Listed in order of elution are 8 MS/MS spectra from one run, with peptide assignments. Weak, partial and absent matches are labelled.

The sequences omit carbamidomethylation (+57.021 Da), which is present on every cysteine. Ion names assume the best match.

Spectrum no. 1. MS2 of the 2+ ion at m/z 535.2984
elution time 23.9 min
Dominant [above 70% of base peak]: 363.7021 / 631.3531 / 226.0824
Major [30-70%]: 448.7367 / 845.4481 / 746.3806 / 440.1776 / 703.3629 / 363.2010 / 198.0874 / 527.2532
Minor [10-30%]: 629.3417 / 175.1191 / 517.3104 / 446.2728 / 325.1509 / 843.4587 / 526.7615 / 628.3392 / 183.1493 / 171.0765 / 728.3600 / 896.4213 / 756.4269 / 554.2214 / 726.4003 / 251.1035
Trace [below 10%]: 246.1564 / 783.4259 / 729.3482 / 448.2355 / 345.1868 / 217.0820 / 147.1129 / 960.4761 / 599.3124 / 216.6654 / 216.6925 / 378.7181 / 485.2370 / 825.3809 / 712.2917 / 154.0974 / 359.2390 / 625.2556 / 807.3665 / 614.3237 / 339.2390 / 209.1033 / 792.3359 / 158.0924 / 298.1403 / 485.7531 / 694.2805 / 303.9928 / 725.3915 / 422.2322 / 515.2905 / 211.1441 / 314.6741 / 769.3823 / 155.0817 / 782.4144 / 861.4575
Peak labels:
  147.1129 y1
  703.3629 y6
  448.7367 y8-NH3++
  446.2728 b5-H2O
Ranking:
1. VGPIPSEDKK, probability 60%

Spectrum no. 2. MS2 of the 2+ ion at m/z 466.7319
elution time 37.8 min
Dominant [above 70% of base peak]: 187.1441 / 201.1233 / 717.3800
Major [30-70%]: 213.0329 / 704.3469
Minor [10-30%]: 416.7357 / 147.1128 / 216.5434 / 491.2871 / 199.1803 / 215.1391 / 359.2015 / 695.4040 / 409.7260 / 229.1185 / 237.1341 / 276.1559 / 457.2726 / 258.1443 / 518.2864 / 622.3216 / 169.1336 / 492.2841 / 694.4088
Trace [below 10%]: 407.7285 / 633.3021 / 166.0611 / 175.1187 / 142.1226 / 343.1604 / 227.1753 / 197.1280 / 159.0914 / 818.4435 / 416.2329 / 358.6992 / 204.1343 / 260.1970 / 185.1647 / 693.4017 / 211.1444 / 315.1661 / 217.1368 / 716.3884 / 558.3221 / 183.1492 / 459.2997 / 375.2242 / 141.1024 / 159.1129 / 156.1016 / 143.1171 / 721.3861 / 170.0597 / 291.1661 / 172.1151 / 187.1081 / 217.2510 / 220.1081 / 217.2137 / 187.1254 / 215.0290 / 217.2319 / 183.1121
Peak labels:
  147.1128 y1
  276.1559 y2
  518.2864 y4
  704.3469 y6
  229.1185 b2
  258.1443 y2-H2O
  201.1233 a2
Ranking:
1. DIADLEEK, probability 99%
Modified residues: none
Mass error: -0.6 ppm
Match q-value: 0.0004

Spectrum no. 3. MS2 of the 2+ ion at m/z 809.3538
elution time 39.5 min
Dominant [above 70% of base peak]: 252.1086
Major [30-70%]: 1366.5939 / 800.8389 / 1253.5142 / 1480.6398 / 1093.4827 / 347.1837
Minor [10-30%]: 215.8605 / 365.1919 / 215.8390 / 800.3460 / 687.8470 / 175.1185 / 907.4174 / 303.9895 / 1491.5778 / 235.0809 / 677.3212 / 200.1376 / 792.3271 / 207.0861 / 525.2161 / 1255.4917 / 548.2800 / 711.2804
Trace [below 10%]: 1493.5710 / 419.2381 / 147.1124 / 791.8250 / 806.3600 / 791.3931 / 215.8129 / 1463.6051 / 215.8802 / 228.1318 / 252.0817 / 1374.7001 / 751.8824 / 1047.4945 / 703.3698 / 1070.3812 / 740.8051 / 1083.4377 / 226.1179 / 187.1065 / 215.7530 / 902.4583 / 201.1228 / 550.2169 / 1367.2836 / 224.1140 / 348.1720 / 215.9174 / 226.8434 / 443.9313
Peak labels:
  175.1185 y1
  419.2381 y3
  548.2800 y4
  677.3212 y5
  806.3600 y6
  907.4174 y7
  1093.4827 y9
  1253.5142 y10
  1366.5939 y11
  1480.6398 y12
  252.1086 b2
  365.1919 b3
  525.2161 b4
  711.2804 b6
  1463.6051 y12-NH3
  235.0809 b2-NH3
  347.1837 b3-H2O
  348.1720 b3-NH3
  224.1140 a2
  800.3460 prec-H2O++
  800.8389 prec-NH3++
  200.1376 NL-CO internal
  228.1318 NL internal
Ranking:
1. HNLCGETEEEMIR, probability 99%
Modified residues: only the fixed ones
Mass error: +0.5 ppm
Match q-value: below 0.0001

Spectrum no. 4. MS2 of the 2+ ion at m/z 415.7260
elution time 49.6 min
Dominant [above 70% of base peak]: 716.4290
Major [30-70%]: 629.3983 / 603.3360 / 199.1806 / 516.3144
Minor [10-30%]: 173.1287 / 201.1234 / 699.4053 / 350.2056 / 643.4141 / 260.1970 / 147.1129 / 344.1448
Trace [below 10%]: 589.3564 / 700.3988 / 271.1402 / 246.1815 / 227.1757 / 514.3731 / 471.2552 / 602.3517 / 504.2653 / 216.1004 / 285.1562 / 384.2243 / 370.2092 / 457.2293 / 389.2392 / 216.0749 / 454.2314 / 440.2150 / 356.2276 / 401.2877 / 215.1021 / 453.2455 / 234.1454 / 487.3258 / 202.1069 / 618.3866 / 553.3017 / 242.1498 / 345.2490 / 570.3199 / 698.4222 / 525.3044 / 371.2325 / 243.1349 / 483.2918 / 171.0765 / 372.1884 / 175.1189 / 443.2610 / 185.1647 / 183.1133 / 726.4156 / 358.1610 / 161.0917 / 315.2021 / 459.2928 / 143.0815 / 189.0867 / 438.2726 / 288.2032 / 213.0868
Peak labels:
  147.1129 y1
  260.1970 y2
  487.3258 y4
  602.3517 y5
  699.4053 y6
  350.2056 y6++
  356.2276 y3-H2O
Ranking:
1. MPDINIK, probability 90%
Modified residues: none
Mass error: +0.8 ppm
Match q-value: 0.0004

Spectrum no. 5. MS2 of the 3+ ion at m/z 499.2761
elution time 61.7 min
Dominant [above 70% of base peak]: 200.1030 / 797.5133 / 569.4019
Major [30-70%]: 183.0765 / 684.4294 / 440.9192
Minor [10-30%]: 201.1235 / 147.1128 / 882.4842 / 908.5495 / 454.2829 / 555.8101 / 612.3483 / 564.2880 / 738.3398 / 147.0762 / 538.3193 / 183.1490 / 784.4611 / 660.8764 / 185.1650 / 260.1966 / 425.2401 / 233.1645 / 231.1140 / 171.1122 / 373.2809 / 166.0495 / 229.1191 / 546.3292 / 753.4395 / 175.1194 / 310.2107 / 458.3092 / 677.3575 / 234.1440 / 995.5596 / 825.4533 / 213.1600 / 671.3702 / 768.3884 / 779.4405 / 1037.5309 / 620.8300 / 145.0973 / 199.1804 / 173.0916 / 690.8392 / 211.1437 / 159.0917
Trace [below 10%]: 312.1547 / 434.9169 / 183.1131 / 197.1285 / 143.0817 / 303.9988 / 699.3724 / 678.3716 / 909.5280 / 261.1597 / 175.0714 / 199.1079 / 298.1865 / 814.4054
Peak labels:
  147.1128 y1
  234.1440 y2
  814.4054 y7
  564.2880 y10++
  620.8300 y11++
  143.0817 b2
Ranking:
1. AALLAELHSENLSK, probability 90%
Modified residues: none
Mass error: +1.5 ppm
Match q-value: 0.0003

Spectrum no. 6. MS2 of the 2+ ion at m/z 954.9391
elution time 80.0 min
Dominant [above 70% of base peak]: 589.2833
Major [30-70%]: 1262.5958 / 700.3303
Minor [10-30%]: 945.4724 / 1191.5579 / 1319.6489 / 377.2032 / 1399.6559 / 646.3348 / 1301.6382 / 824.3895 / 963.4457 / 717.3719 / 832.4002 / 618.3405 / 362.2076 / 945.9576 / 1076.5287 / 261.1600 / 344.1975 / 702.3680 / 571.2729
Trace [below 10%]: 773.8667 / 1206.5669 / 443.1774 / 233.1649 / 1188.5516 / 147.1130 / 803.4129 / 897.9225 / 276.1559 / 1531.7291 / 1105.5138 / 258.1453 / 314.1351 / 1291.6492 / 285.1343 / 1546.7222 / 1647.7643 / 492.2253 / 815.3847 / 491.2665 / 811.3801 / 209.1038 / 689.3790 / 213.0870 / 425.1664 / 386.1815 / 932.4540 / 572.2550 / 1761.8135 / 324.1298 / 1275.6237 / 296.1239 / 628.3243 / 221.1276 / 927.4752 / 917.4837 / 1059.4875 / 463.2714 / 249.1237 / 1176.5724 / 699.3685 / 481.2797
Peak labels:
  147.1130 y1
  276.1559 y2
  932.4540 y7
  1176.5724 y9
  249.1237 b2
  258.1453 y2-H2O
  221.1276 a2
Ranking:
1. TFTDHMLMVEWNQEK, probability 90%
Modified residues: none
Mass error: +4.7 ppm
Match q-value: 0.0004
Likely also present: LFTFHADICTLPDTEK [z=2] - b2 261.1600, b3 362.2076, y3 377.2032, y5 589.2833, b5 646.3348, y6 702.3680, b6 717.3719, y7 803.4129, b7 832.4002, y8 963.4457, y9 1076.5287, b9 1105.5138, y10 1191.5579, b10 1206.5669, y11 1262.5958, b11 1319.6489, y12 1399.6559, b13 1531.7291, y13 1546.7222, y14 1647.7643, b15 1761.8135

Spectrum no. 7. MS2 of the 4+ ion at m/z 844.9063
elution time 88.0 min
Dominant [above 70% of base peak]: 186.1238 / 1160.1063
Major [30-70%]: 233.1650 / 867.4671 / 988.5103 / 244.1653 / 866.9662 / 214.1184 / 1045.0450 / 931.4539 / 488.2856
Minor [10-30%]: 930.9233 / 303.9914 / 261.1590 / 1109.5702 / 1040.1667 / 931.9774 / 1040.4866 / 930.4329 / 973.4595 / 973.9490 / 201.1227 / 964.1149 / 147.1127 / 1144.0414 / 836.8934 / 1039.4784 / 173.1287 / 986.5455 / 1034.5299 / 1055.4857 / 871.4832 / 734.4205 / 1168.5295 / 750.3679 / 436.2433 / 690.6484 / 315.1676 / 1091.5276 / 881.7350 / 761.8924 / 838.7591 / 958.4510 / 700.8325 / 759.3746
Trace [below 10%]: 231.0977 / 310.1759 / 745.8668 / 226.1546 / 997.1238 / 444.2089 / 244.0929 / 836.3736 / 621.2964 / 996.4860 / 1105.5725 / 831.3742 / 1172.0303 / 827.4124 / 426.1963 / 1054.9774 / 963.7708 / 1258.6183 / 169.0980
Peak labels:
  147.1127 y1
  244.1653 y2
  488.2856 y4
  734.4205 y6
  871.4832 y7
  436.2433 y7++
  1034.5299 y8
  1105.5725 y9
  930.4329 y15++
  996.4860 y25+++
  1039.4784 y26+++
  261.1590 b2
  1091.5276 b9
  759.3746 b13++
  973.4595 b17++
  1054.9774 b18++
  1172.0303 b20++
  881.7350 b22+++
  963.7708 b24+++
  226.1546 y2-H2O
  700.8325 b12-H2O++
  750.3679 b13-H2O++
  233.1650 a2
  1055.4857 b18++ isotope
Ranking:
1. FLEDQIAHHPETVPSEDYYAYHFVPFPK, probability 90%
Modified residues: none
Mass error: +2.5 ppm
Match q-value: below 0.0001

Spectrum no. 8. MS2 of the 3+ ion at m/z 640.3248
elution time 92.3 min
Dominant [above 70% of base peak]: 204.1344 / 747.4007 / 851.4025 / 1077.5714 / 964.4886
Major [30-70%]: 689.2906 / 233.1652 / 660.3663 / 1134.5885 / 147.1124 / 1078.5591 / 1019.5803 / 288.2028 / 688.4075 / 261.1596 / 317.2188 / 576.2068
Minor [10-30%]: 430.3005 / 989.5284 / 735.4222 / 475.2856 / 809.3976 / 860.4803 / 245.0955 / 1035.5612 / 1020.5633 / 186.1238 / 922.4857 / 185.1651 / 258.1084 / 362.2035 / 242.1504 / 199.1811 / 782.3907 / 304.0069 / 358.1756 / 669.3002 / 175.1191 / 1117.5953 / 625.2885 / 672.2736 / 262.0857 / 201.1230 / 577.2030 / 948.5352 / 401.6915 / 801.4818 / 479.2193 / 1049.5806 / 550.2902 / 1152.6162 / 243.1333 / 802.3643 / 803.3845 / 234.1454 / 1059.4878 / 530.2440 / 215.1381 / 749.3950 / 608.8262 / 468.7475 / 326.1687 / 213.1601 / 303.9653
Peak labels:
  147.1124 y1
  234.1454 y2
  362.2035 y3
  475.2856 y4
  660.3663 y6
  747.4007 y7
  860.4803 y8
  989.5284 y9
  1117.5953 y10
  262.0857 b2
  576.2068 b5
  689.2906 b6
  802.3643 b7
  1059.4878 b9
  550.2902 y10-H2O++
  672.2736 b6-NH3
Ranking:
1. NM[Oxidation]ADQIIQEISGQIQSK, probability 99%
Modified residues: oxidation on M2
Mass error: +3.1 ppm
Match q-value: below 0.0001

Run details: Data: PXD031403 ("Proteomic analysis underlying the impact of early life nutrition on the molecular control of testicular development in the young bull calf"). Source organism: Bos taurus. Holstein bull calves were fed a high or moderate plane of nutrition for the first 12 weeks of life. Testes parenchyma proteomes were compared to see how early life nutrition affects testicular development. Sample conditions: material: testes parenchyma. Proteolytic enzyme: trypsin. Fragmentation was carried out by HCD, with Q Exactive as the instrument.